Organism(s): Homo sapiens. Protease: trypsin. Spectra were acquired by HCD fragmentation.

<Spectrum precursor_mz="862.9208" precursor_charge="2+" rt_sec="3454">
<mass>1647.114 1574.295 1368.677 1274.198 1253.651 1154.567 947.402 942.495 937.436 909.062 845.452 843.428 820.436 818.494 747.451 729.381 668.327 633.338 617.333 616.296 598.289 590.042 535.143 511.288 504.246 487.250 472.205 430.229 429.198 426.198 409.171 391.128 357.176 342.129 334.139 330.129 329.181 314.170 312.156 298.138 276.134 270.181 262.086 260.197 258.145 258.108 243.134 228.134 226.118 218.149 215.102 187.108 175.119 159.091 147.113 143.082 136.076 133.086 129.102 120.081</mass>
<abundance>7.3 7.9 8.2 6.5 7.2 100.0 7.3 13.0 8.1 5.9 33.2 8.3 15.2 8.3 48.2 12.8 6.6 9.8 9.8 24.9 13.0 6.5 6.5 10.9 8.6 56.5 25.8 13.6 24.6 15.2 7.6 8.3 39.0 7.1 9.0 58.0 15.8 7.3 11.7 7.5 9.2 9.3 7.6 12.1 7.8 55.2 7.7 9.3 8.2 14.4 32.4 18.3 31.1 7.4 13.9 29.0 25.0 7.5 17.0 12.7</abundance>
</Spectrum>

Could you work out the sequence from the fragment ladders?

Since the precursor at m/z 862.9208 has charge 2+, its neutral mass is 1723.827 Da.

y series, C-terminal residue first, counted from water plus a proton (19.018):
y1 147.113: +128.095 = K
y2 218.149: +71.036 = A
y4 430.229: +212.080 = a gap (could be D + P, in either order)
y5 487.250: +57.021 = G
y6 616.296: +129.046 = E
y7 729.381: +113.085 = L/I
y8 843.428: +114.047 = N
y9 942.495: +99.067 = V
y11 1154.567: +212.072 = a gap (could be D + P, in either order)
y12 1253.651: +99.084 = V
y13 1368.677: +115.026 = D
MH+ minus the last y ion: 356.16 = an unresolved gap

Series: b; read from: N-terminus; start: a proton (1.007):
b? 143.082: +142.075 = maybe A + A
b? 258.108: +115.026 = D
b? 357.176: +99.068 = V
b? 472.205: +115.029 = D
b? 668.327: +196.122 = a gap (could be P + V, in either order)

Across the two ladders, b 668.327 to the complement of y 1154.567: 97.05 = P
Across the two ladders, b 668.327 to the complement of y 942.495: 115.02 = D

These singly charged ions give only part of the sequence: (142.075 Da)DVDVPDVNLEG(212.080 Da)AK. Any L could be I.

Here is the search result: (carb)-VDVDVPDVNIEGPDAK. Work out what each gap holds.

(carb)-V accounts for the 142.075 gap (calc. 142.074).
PD accounts for the 212.080 gap (calc. 212.080).
Whole peptide: calculated 1723.826 Da, measured 1723.827.

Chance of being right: 99%
Peak labels: y1 147.113, y2 218.149, y4 430.229, y5 487.250, y6 616.296, y7 729.381, y8 843.428, y9 942.495, y11 1154.567, y12 1253.651, y13 1368.677, b1 143.082, b2 258.108, b3 357.176, b4 472.205, b6 668.327, y1-H2O 129.102, y6-H2O 598.289, a3 329.181, DV-CO internal 187.108, DV internal 215.102, NI internal 228.134, IE internal 243.134, DVP internal 312.156, VDV internal 314.170, DVD internal 330.129, PDVN internal 426.198, DVDV internal 429.198